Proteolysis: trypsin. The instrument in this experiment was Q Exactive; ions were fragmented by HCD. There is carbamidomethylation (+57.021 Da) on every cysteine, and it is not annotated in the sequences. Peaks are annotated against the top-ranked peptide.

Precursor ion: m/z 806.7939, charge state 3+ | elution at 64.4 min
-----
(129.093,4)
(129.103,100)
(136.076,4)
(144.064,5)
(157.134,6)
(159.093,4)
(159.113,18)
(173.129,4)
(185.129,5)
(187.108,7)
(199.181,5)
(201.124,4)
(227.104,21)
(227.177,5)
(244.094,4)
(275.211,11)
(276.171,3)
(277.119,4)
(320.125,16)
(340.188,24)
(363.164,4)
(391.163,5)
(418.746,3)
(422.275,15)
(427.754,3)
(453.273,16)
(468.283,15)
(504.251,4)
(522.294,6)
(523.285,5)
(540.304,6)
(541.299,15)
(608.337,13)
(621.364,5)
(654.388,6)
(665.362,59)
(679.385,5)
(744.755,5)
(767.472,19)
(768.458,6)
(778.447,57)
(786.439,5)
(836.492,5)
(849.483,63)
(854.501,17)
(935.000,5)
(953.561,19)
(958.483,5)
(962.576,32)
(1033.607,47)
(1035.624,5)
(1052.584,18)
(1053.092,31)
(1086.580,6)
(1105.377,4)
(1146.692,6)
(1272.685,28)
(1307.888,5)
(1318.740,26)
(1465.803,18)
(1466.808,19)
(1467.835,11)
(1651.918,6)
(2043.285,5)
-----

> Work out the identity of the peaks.
129.10	y1-H2O
849.48	y8
665.36	y6
778.45	y7
1033.61	y10
962.58	y9
1053.09	y20^2 isotope
1272.69	b12
1318.74	y13
340.19	internal-PQ[Deamidated]I
227.10	internal-PQ[Deamidated]
953.56	b9
1466.81	y14 isotope
767.47	b7
159.11	a2
1052.58	y20^2
1465.80	y14
854.50	b8
320.13	internal-FGD
453.27	internal-PQ[Deamidated]IL
541.30	b5
468.28	b9-H2O^2
422.28	y3
608.34	y5
275.21	y2
187.11	b2
1651.92	y16
654.39	b6
157.13	internal-IA-CO
1146.69	y11
540.30	internal-PQ[Deamidated]ILS
836.49	b8-H2O
391.16	internal-GGEF
185.13	internal-IA
199.18	internal-IL-CO
523.29	b5-H2O
227.18	internal-IL
201.12	internal-LS
277.12	internal-EF
173.13	internal-LS-CO
244.09	internal-GGE
276.17	internal-FK
427.75	b8^2
418.75	b8-H2O^2

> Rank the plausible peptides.
* SVKPQ[Deamidated]ILSVFGDIALAIGGEFKK	secure

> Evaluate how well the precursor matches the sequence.
The calculated value is m/z 806.7929, and the resulting error is +1.2 ppm.

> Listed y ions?
y2, y3, y5, y6, y7, y8, y9, y10, y11, y13, y14, y16 and y20.

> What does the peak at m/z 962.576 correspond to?
At m/z 962.576 the ion is y9, which denotes the last 9 residues (LAIGGEFKK), charge 1+.